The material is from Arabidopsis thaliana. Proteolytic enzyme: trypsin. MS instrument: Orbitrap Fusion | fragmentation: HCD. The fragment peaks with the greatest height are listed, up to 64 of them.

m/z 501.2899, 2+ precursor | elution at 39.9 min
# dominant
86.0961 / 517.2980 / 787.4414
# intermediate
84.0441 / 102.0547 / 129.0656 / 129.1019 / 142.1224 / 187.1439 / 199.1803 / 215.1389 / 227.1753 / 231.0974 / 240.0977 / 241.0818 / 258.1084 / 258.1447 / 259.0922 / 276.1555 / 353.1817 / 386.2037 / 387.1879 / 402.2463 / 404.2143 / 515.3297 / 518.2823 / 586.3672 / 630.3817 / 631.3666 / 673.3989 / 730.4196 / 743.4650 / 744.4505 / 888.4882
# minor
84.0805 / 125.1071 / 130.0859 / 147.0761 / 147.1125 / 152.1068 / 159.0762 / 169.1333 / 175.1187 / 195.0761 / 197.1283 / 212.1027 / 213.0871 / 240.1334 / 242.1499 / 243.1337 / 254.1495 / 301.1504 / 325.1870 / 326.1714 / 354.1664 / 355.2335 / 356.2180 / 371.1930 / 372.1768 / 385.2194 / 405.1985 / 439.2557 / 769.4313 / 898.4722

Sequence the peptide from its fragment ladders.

Converting the precursor at m/z 501.2899 (2+) to neutral mass gives 1000.565 Da.

The y-ion series, read from the C-terminus, with a start of 19.018 (water plus a proton):
y1 175.1187: +156.1009 = R
y(n) 402.2463: +227.1276 = a gap (could be A + R, or L/I + N, or Q + V, in either order)
y(n) 515.3297: +113.0834 = L/I
y(n) 586.3672: +71.0375 = A
y(n) 673.3989: +87.0317 = S
y(n) 730.4196: +57.0207 = G
y(n) 787.4414: +57.0218 = G
y(n) 888.4882: +101.0468 = T
Whole peptide (MH+) minus the last y ion: 113.08 = L/I

These steps get as far as LTGGSAL[227.1276 Da]R, leaving the gaps open. Mass does not tell L from I, so L stands for either.

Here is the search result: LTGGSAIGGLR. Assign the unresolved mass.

227.1276 Da is GGL, whose residues add up to 227.127.
Whole peptide: calculated 1000.567 Da, measured 1000.565.

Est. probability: 99%
Peaks accounted for: L/I immonium 86.0961, TG internal 159.0762, y1 175.1187, a2 187.1439, b2-H2O 197.1283, b2 215.1389, AIG internal 242.1499, b3-H2O 254.1495, y4-NH3 385.2194, y4 402.2463, y5 515.3297, y6 586.3672, y7 673.3989, y8 730.4196, y9-H2O 769.4313, y9 787.4414, y10 888.4882